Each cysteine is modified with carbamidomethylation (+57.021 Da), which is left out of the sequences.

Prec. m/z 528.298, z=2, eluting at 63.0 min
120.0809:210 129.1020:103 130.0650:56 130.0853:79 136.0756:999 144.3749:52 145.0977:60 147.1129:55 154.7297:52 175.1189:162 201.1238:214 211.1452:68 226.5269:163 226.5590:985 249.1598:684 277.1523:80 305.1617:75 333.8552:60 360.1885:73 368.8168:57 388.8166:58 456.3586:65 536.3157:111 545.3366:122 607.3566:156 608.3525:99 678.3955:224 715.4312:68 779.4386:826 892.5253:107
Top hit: YLTAATIFR (99%)
Calculated monoisotopic mass: 1054.5811 Da | Bonds covered: 6 of 8 | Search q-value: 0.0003 | Neutral mass: 1054.581 Da
Matched peaks: {"Imm-F": 120.08, "Imm-Y": 136.08, "y1": 175.12, "a2": 249.16, "b2": 277.15, "y2-NH3": 305.16, "b3-H2O": 360.19, "y4": 536.32, "y5": 607.36, "y6": 678.40, "y7": 779.44, "y8": 892.53}

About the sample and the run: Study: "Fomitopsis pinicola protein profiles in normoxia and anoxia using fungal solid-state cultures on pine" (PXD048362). The biological material was derived from Fomitopsis pinicola. The proteins had been digested by trypsin. For these measurements the instrument was Orbitrap Exploris 480.